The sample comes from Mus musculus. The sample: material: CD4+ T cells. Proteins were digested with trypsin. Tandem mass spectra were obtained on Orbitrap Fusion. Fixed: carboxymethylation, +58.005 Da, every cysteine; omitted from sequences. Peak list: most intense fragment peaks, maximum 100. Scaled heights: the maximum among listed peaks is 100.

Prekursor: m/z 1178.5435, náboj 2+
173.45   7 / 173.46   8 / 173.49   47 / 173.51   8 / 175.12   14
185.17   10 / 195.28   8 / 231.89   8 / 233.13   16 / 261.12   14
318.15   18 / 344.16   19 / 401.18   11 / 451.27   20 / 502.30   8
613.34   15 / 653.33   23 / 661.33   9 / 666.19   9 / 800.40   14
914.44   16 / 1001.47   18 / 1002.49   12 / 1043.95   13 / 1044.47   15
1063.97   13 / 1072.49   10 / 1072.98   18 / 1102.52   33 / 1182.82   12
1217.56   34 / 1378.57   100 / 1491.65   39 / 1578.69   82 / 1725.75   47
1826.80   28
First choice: VLGPYTFSICDTSNFSDYIR
Confidence: 99%
Modified residues: only the fixed ones
Monoisotopic mass: 2355.0729 Da
Precursor error: -0.2 ppm
Intensity explained: 73%
Bonds covered: 14 of 19
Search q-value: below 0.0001
Protein: Ubiquitin-like modifier-activating enzyme 1 (Uba1, Q02053)
Position in protein: 269-288
Protein's organism: Mus musculus
Order not shown by the fragments: V1-G3, P4-Y5, S16-D17, Y18-I19
Peak labels: {"175.12": "y1 +R", "451.27": "y3 +YI", "653.33": "y5 +SD", "800.40": "y6 +F", "914.44": "y7 +N", "1001.47": "y8 +S", "1102.52": "y9 +T", "1217.56": "y10 +D", "1378.57": "y11 +C", "1491.65": "y12 +I", "1578.69": "y13 +S", "1725.75": "y14 +F", "1826.80": "y15 +T", "1043.95": "y17^2+ +PY", "1063.97": "y18-NH3^2+", "613.34": "b6-H2O", "185.17": "a2", "233.13": "internal PY-CO", "261.12": "internal PY", "318.15": "internal GPY"}